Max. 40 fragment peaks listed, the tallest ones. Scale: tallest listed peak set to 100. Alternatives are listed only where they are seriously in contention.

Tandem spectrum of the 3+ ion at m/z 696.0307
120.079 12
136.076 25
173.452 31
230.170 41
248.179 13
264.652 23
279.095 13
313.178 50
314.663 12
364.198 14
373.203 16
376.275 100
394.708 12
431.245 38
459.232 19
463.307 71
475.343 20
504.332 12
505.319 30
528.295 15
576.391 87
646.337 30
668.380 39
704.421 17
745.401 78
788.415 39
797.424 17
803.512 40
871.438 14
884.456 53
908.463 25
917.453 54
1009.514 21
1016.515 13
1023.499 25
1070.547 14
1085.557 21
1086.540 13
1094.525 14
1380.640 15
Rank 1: (+229.16)-SGGPPYEVSVSEYEK(+229.16)
Estimated probability: 99%
Runners-up: none in contention
Modifications: a TMT 6/10/11-plex tag on the N-terminus and a TMT 6/10/11-plex tag on K15 | Precursor mass error: +1.5 ppm | Residues whose order the peaks leave open: S1-G3, P5-Y6, S9-V10
Assigned peaks: y1 376.28, y2 505.32, y3 668.38, y4 797.42, y5 884.46, y7 1070.55, b3 431.25, b4 528.30, b6 788.42, b7 917.45, b8 1016.52, b9-H2O 1085.56, Imm-Y 136.08, cleaved tag 230.17

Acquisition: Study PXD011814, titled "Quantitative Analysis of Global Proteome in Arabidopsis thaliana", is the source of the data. The sample was prepared from Arabidopsis thaliana. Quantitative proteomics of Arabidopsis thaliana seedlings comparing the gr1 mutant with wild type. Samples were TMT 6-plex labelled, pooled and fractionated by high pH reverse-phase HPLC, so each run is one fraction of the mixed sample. Sample conditions: material: seedling. Peptides were produced with trypsin as the protease. Tandem mass spectra were obtained on Q Exactive by means of HCD fragmentation.